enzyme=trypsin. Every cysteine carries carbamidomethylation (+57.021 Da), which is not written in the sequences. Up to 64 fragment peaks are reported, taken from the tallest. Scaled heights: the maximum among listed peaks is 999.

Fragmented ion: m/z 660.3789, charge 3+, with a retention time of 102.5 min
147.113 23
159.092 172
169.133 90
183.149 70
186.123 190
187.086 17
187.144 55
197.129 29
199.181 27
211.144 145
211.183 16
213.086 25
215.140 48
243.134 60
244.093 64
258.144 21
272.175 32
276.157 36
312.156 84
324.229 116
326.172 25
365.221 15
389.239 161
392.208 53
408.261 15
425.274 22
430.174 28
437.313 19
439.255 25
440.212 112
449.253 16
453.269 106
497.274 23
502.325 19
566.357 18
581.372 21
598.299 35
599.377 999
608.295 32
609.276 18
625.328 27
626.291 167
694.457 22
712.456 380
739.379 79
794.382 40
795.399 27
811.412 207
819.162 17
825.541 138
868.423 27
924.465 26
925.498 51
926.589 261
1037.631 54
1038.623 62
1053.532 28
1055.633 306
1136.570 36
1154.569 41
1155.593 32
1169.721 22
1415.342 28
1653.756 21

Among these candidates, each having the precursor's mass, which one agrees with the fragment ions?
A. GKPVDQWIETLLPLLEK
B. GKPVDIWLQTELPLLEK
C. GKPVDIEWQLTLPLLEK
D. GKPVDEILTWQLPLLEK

Answer: A

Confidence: very high, 99%
Annotation: {"y1": 147.11, "y2": 276.16, "y3": 389.24, "y4": 502.33, "y5": 599.38, "y6": 712.46, "y7": 825.54, "y8": 926.59, "y9": 1055.63, "b2": 186.12, "b5": 497.27, "b6": 625.33, "b7": 811.41, "b9": 1053.53, "b10": 1154.57, "y2-18": 258.14, "y5-18": 581.37, "y6-18": 694.46, "y9-18": 1037.63, "y9-17": 1038.62, "b4-17": 365.22, "b6-17": 608.30, "b7-17": 794.38, "b10-18": 1136.57, "PV-28 internal": 169.13, "LP-28 internal": 183.15, "TL-28 internal": 187.14, "PV internal": 197.13, "LP internal": 211.14, "TL internal": 215.14, "IE internal": 243.13, "DQ internal": 244.09, "PVD internal": 312.16, "LLP internal": 324.23, "TLLP internal": 425.27, "DQW internal": 430.17, "LLPL internal": 437.31, "PVDQ internal": 440.21, "PLLE internal": 453.27, "PVDQW internal": 626.29, "PVDQWI internal": 739.38, "imm. W": 159.09}